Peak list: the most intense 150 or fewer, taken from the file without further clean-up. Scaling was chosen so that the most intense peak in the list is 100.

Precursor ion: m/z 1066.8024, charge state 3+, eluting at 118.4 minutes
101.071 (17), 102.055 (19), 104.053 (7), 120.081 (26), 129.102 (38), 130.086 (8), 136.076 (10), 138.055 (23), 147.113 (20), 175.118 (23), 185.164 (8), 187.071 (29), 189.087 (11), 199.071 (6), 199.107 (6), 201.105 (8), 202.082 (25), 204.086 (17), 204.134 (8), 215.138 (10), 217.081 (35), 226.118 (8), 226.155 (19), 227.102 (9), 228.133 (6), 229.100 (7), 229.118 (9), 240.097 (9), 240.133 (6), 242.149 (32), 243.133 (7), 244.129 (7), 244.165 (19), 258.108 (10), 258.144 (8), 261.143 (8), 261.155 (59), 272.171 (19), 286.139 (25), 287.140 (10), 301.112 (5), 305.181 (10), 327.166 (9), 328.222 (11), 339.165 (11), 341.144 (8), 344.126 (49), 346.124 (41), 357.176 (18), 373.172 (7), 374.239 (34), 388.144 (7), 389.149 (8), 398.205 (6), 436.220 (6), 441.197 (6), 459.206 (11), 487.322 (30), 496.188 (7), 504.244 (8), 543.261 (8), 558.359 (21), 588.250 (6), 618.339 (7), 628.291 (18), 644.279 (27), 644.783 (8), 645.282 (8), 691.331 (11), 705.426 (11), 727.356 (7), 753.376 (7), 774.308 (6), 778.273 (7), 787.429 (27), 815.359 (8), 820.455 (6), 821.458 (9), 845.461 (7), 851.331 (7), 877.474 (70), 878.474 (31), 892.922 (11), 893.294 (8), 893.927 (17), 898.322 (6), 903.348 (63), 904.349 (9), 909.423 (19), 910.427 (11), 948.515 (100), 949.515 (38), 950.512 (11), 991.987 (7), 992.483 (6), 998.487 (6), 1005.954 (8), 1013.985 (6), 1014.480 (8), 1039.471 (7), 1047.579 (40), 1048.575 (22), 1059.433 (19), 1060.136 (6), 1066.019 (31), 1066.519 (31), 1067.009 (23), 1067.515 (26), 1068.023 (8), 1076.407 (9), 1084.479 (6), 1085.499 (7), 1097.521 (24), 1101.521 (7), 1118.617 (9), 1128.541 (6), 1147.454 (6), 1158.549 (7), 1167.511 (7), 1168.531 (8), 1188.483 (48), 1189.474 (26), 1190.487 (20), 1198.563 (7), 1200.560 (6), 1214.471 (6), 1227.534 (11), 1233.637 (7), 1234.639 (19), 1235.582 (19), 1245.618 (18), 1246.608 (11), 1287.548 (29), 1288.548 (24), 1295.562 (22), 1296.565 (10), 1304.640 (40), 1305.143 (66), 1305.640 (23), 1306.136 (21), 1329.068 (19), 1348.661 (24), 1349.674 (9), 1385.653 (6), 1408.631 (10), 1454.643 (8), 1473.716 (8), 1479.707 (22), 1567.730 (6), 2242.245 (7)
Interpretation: GEVPKGSC(cam)EDEPMDSTMDDAVAGDFALINK
Conf.: high
Modified residues: carbamidomethylation on C8; Error: +0.5 ppm; Intensity explained: 40%; Observed mass: 3197.385 Da; Order taken from the database: G1-E2, P4-C8, E9-D10, P12-T16
Peak assignments: {"147.11": "y1", "261.16": "y2", "374.24": "y3", "487.32": "y4", "244.17": "y4(2+)", "558.36": "y5", "705.43": "y6", "820.46": "y7", "877.47": "y8", "948.52": "y9", "1047.58": "y10", "1118.62": "y11", "1233.64": "y12", "1348.66": "y13", "1479.71": "y14", "1005.95": "y19(2+)", "187.07": "b2", "286.14": "b3", "815.36": "b8", "1059.43": "b10", "1188.48": "b11", "1076.41": "b20(2+)", "129.10": "y1-H2O", "130.09": "y1-NH3", "244.13": "y2-NH3", "851.33": "b16-H2O(2+)", "258.14": "a3", "228.13": "internal VAG", "242.15": "internal AVA", "344.13": "internal PMD", "357.18": "internal DAVA", "102.06": "immonium E", "104.05": "immonium M", "120.08": "immonium F", "287.14": "b3 iso1", "878.47": "y8 iso1", "949.52": "y9 iso1", "950.51": "y9 iso2", "1048.58": "y10 iso1", "1349.67": "y13 iso1"}

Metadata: This one is from Homo sapiens. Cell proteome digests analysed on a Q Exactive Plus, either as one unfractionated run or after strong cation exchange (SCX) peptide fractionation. Sample details: method: strong cation exchange fractionation; extract: strong cation exchange peptide fraction; fraction: SCX fraction 3. The sample was digested using trypsin. Acquired with HCD fragmentation.